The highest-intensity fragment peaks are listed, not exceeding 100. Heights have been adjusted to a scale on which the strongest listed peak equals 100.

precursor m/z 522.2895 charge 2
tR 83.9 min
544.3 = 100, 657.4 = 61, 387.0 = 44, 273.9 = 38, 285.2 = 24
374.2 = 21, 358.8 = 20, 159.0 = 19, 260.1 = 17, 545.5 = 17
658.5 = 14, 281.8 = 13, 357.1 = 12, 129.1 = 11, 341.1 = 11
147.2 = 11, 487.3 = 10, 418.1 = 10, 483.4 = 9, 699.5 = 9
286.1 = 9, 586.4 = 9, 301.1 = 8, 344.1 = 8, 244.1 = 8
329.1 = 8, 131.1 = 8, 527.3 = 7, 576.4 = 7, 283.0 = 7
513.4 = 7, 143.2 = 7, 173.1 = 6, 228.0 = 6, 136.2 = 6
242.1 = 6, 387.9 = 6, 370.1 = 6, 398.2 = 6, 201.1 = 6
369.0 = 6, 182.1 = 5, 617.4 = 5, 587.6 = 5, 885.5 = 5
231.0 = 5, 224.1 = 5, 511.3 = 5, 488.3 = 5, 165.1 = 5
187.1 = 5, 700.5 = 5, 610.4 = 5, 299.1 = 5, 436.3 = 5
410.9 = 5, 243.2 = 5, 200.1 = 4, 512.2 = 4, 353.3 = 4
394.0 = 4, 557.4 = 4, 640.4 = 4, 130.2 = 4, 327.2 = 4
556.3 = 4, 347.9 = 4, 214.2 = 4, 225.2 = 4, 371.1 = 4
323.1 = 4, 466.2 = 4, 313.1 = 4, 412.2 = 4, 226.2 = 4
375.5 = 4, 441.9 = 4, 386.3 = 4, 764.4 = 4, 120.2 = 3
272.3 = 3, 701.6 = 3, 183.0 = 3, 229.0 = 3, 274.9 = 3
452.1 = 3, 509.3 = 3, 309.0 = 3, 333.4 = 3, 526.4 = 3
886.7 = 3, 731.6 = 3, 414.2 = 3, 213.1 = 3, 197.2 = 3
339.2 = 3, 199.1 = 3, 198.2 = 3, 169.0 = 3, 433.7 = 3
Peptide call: (carb)-DDLIGINLK [0.90]
Mods: carbamylation on the N-terminus; Precursor mass error: -1.4 ppm; Matched intensity: 47%; Bond coverage: 8 of 8; Protein match: Malate dehydrogenase (mdh, A9W386); Measured neutral mass: 1042.564 Da
Annotation: 129.1 -> y1-18 | 147.2 -> y1 | 159.0 -> b1 | 260.1 -> y2 | 273.9 -> b2 | 357.1 -> y3-17 | 369.0 -> b3-18 | 374.2 -> y3 | 387.0 -> b3 | 387.9 -> b3 13C | 487.3 -> y4 | 544.3 -> y5 | 545.5 -> y5 13C | 657.4 -> y6 | 658.5 -> y6 13C | 885.5 -> y8 | 886.7 -> y8 13C

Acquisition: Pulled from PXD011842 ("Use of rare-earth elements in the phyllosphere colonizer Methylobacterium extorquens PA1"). The sample under study is from Methylorubrum extorquens PA1. Conditions of this sample: strain: PA1; material: bacterial cells. Cleaved with trypsin. The instrument was Orbitrap Fusion, and the fragmentation method was HCD. The fragment scans are low resolution (about ±0.5 m/z).